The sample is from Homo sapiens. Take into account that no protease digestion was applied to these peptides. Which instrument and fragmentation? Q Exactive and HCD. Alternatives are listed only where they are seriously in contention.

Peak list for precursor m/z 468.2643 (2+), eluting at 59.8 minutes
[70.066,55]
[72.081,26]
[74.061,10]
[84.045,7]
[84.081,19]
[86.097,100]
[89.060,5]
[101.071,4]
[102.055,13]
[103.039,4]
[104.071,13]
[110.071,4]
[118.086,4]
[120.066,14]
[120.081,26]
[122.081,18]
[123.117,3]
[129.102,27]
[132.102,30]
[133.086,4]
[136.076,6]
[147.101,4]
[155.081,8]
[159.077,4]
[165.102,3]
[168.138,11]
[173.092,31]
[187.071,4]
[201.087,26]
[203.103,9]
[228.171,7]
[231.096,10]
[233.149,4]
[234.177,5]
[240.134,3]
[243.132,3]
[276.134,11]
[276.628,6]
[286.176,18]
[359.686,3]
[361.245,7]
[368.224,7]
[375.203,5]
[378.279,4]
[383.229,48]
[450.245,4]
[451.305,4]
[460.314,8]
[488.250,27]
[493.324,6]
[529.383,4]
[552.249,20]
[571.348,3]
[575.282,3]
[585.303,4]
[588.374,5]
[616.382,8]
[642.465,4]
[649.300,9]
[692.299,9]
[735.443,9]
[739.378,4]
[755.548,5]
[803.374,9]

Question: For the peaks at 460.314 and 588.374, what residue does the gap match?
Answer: The residue matching the gap of 128.060 is glutamine (Q), residue mass 128.059.

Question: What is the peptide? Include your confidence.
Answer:
1) AEFQVKIT (very strong)

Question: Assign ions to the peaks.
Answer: {"y(1)": 120.066, "y(2)": 233.149, "y(3)": 361.245, "y(4)": 460.314, "y(5)": 588.374, "y(6)": 735.443, "y(6)(2+)": 368.224, "b(2)": 201.087, "b(5)": 575.282, "y(1)-H2O": 102.055, "y(5)-NH3": 571.348, "y(5)-NH3(2+)": 286.176, "a(2)": 173.092, "internal FQV": 375.203, "immonium V": 72.081, "immonium T": 74.061, "immonium E-H2O": 84.045, "immonium K-NH3": 84.081, "immonium L/I": 86.097, "immonium Q": 101.071, "immonium F": 120.081}

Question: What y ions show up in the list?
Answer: y1, y2, y3, y4, y5 and y6.